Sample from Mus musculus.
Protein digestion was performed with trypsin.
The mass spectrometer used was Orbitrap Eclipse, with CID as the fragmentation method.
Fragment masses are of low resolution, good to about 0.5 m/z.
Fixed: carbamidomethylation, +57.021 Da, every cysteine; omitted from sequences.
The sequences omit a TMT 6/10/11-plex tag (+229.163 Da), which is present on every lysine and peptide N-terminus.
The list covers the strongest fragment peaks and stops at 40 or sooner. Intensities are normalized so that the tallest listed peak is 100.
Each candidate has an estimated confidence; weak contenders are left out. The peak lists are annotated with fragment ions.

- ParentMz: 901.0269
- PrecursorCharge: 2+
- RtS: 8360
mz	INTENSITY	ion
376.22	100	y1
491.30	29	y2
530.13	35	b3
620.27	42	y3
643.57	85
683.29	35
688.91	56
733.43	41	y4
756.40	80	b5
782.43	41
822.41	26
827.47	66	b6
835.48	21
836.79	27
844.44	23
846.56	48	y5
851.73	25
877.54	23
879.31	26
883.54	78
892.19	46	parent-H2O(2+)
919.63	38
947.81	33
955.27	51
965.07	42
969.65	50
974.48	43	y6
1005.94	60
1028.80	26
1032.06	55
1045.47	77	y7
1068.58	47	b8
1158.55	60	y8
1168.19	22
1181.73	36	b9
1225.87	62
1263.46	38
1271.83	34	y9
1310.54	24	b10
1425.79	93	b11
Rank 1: DNALLAQLIQ[Deamidated]DK (99%)
Monoisotopic mass: 1800.0399 Da | Mass error: -0.3 ppm | Matched intensity: 49% | Bond coverage: 9 of 11 | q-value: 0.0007 | Observed mass: 1800.039 Da